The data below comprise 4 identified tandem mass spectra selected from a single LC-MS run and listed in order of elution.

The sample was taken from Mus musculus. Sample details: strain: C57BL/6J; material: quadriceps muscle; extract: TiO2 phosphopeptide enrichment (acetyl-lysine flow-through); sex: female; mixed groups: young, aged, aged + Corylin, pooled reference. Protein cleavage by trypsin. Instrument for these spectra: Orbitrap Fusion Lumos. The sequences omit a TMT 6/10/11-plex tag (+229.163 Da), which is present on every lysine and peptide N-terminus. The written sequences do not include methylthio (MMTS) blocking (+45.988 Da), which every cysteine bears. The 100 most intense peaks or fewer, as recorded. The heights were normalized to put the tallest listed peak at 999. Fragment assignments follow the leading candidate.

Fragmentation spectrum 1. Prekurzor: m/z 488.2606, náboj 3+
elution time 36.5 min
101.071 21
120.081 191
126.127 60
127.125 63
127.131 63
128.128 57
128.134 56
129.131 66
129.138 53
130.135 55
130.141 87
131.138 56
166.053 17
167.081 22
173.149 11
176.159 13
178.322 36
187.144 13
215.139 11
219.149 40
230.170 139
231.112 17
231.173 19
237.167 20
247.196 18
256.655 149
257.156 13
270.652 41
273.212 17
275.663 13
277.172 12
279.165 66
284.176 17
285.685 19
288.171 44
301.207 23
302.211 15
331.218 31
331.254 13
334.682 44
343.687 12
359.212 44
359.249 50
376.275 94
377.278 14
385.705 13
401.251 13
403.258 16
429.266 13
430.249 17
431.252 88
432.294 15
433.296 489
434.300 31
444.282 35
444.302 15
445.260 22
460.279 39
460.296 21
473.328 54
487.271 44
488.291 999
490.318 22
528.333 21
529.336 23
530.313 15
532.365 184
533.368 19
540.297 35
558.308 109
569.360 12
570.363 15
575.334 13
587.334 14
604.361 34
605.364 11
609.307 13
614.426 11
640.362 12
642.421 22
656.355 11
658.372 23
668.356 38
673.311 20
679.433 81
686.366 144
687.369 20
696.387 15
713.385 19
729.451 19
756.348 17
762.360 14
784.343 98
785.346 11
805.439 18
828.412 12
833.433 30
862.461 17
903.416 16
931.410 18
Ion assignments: 376.275 [y1 +K] | 433.296 [y2 +G] | 532.365 [y3 +V] | 679.433 [y4 +F] | 331.218 [b1 +T] | 784.343 [b5] | 931.410 [b6 +F] | 359.249 [y1-NH3] | 431.252 [y6-NH3^2+] | 558.308 [b4-H3PO4] | 686.366 [b5-H3PO4] | 833.433 [b6-H3PO4] | 756.348 [a5] | 903.416 [a6] | 101.071 [imm Q] | 120.081 [imm F] | 230.170 [intact tag] | 126.127 [reporter ion] | 127.125 [reporter ion] | 127.131 [reporter ion] | 128.128 [reporter ion] | 128.134 [reporter ion] | 129.131 [reporter ion] | 129.138 [reporter ion] | 130.135 [reporter ion] | 130.141 [reporter ion] | 131.138 [reporter ion] | 231.173 [intact tag M+1] | 377.278 [y1 M+1] | 434.300 [y2 M+1] | 533.368 [y3 M+1] | 687.369 [b5-H3PO4 M+1] | 785.346 [b5 M+1]
Proposed sequence: TSS(+79.97)AQFVGK, strong, 95%
Formula: C56[13C]8H106N13[15N]2O21P
Theoretical neutral mass: 1461.7634 Da
Intensity explained: 50%
Stretches of unproven order: S2-Q5

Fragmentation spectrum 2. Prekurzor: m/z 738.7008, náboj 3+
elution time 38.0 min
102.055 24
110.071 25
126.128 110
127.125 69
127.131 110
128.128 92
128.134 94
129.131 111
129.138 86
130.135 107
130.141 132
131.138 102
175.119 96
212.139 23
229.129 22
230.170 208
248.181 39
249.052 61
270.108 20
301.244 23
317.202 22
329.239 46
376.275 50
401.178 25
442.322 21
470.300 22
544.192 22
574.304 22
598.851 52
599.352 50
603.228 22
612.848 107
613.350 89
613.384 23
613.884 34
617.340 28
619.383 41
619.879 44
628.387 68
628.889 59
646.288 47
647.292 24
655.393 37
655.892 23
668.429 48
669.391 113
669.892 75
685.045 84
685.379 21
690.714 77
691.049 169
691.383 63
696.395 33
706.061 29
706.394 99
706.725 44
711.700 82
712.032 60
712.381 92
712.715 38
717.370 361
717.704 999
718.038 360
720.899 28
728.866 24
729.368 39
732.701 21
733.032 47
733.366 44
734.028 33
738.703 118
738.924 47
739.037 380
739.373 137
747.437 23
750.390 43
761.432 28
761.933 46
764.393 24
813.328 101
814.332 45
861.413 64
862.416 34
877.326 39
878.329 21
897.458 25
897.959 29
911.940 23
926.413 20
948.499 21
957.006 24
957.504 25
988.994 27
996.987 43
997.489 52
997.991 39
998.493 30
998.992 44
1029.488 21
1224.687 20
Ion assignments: 175.119 [y1 +R] | 877.326 [y6] | 329.239 [b1 +V] | 442.322 [b2 +L] | 1224.687 [b9] | 612.848 [b9^2+] | 669.391 [b10^2+ +L] | 761.432 [b12^2+ +PS] | 813.328 [y6-CH4SO] | 926.413 [y7-CH4SO] | 668.429 [b4-NH3] | 301.244 [a1] | 717.370 [prec-CH4SO^3+] | 732.701 [prec-H2O^3+] | 733.032 [prec-NH3^3+] | 738.703 [prec^3+] | 102.055 [imm E] | 230.170 [intact tag] | 126.128 [reporter ion] | 127.125 [reporter ion] | 127.131 [reporter ion] | 128.128 [reporter ion] | 128.134 [reporter ion] | 129.131 [reporter ion] | 129.138 [reporter ion] | 130.135 [reporter ion] | 130.141 [reporter ion] | 131.138 [reporter ion] | 613.350 [b9^2+ M+1] | 669.892 [b10^2+ M+1] | 733.366 [prec-NH3^3+ M+1] | 761.933 [b12^2+ M+1] | 814.332 [y6-CH4SO M+1] | 878.329 [y6 M+1]
Proposed sequence: VLSRPNAQELPSM(+15.99)Y(+79.97)QR, strong, 85%
Formula: C89[13C]4H154N26[15N]O31PS
Theoretical neutral mass: 2213.0867 Da
Intensity explained: 38%
Stretches of unproven order: S3-E9, P11-S12, M13-Q15

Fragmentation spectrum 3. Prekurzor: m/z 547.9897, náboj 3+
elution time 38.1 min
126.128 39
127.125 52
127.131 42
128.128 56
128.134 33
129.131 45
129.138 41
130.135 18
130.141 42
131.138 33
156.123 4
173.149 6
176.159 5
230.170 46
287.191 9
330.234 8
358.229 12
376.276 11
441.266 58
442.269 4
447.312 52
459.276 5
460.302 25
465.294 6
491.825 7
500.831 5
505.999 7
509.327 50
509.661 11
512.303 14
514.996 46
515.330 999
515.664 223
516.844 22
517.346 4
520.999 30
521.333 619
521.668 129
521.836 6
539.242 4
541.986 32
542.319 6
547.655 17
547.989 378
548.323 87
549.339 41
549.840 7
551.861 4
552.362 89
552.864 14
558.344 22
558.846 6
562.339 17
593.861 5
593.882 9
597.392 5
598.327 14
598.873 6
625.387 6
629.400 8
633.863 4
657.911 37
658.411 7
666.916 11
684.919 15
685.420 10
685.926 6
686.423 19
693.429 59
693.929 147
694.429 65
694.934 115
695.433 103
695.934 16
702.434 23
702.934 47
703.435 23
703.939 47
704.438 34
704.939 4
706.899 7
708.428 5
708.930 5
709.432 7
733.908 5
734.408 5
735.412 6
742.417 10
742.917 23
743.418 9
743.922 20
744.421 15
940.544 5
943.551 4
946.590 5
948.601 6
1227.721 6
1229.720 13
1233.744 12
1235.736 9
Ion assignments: 376.276 [y1 +K] | 447.312 [y2 +A] | 562.339 [y3 +D] | 460.302 [y4^2+ +K] | 516.844 [y5^2+ +I] | 552.362 [y6^2+ +A] | 287.191 [b1 +G] | 358.229 [b2 +A] | 539.242 [b3 +T(+79.97)] | 598.327 [b7^2+] | 593.882 [y7-H3PO4^2+] | 633.863 [y7-H2O^2+] | 629.400 [y8-H3PO4^2+] | 441.266 [b3-H3PO4] | 512.303 [b4-H3PO4] | 625.387 [b5-H3PO4] | 491.825 [b6-H3PO4^2+] | 330.234 [a2] | 515.330 [prec-H3PO4^3+] | 541.986 [prec-H2O^3+] | 547.989 [prec^3+] | 230.170 [intact tag] | 126.128 [reporter ion] | 127.125 [reporter ion] | 127.131 [reporter ion] | 128.128 [reporter ion] | 128.134 [reporter ion] | 129.131 [reporter ion] | 129.138 [reporter ion] | 130.135 [reporter ion] | 130.141 [reporter ion] | 131.138 [reporter ion] | 442.269 [b3-H3PO4 M+1] | 515.664 [prec-H3PO4^3+ M+1] | 517.346 [y5^2+ M+1] | 542.319 [prec-H2O^3+ M+1] | 548.323 [prec^3+ M+1] | 552.864 [y6^2+ M+1]
Proposed sequence: GAT(+79.97)AIKDAK, very strong, 99%
Formula: C61[13C]12H128N14[15N]3O22P
Theoretical neutral mass: 1640.9471 Da
Intensity explained: 56%
Stretches of unproven order: none

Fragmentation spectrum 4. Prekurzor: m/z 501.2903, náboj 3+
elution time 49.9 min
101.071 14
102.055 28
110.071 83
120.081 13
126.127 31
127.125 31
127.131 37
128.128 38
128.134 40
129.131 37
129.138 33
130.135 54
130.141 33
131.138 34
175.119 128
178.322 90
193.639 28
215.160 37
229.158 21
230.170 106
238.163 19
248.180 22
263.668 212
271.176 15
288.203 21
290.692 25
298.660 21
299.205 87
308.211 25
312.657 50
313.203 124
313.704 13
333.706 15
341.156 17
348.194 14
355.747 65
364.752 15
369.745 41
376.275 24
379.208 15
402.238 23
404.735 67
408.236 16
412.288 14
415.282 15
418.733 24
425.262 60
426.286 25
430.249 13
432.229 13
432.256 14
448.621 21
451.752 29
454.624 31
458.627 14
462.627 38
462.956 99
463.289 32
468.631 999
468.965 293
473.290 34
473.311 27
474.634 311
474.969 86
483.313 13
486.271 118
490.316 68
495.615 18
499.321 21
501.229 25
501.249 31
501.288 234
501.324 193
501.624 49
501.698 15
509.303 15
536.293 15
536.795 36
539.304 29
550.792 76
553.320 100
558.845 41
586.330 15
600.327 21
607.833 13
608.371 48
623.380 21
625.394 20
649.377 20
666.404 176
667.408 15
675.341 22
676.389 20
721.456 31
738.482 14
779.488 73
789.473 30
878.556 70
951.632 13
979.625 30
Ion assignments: 175.119 [y1 +R] | 288.203 [y2 +L] | 425.262 [y3 +H] | 553.320 [y4 +Q] | 666.404 [y5 +L] | 333.706 [y5^2+] | 779.488 [y6 +I] | 878.556 [y7 +V] | 193.639 [b1^2+ +R] | 229.158 [b2^2+ +A] | 312.657 [b3^2+ +S(+79.97)] | 418.733 [b5^2+ +VI] | 539.304 [b7^2+ +LQ] | 607.833 [b8^2+ +H] | 271.176 [y2-NH3] | 408.236 [y3-NH3] | 536.293 [y4-NH3] | 649.377 [y5-NH3] | 263.668 [b3-H3PO4^2+] | 625.394 [b4-H3PO4] | 313.203 [b4-H3PO4^2+] | 738.482 [b5-H3PO4] | 369.745 [b5-H3PO4^2+] | 426.286 [b6-H3PO4^2+] | 979.625 [b7-H3PO4] | 490.316 [b7-H3PO4^2+] | 558.845 [b8-H3PO4^2+] | 468.631 [prec-H3PO4^3+] | 495.615 [prec-NH3^3+] | 501.288 [prec^3+] | 379.208 [int. LQH] | 101.071 [imm Q] | 110.071 [imm H] | 230.170 [intact tag] | 126.127 [reporter ion] | 127.125 [reporter ion] | 127.131 [reporter ion] | 128.128 [reporter ion] | 128.134 [reporter ion] | 129.131 [reporter ion] | 129.138 [reporter ion] | 130.135 [reporter ion] | 130.141 [reporter ion] | 131.138 [reporter ion] | 313.704 [b4-H3PO4^2+ M+1] | 468.965 [prec-H3PO4^3+ M+1] | 501.624 [prec^3+ M+1] | 667.408 [y5 M+1]
Proposed sequence: RAS(+79.97)VILQHLR, very strong, 99%
Formula: C60[13C]4H114N20[15N]O18P
Theoretical neutral mass: 1500.8493 Da
Intensity explained: 63%
Stretches of unproven order: none